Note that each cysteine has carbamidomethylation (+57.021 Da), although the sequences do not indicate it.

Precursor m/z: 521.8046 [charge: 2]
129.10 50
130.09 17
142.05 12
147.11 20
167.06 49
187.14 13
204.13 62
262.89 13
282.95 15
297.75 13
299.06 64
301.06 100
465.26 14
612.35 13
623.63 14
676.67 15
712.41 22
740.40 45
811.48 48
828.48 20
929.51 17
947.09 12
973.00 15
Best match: ITSRPGQVGK
Estimated probability: 99%
Modified residues: none
Elemental formula: C44H79N15O14
Protein match: Small ribosomal subunit protein eS8 (rps8, Q54E24)
Organism: Dictyostelium discoideum
Neutral mass: 1041.595 Da
Stretches of unproven order: T2-G6
Fragment annotation: 204.13 [y2], 129.10 [y1-18], 740.40 [b7], 712.41 [a7], 147.11 [y1], 929.51 [y9], 130.09 [y1-17], 465.26 [y9^2+], 612.35 [b6], 187.14 [a2]

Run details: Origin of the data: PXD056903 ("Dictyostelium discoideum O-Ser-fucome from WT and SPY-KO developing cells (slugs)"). The sample originates from Dictyostelium discoideum. The enzyme used for digestion was trypsin. Tandem mass spectra were obtained on Q Exactive Plus by means of HCD fragmentation.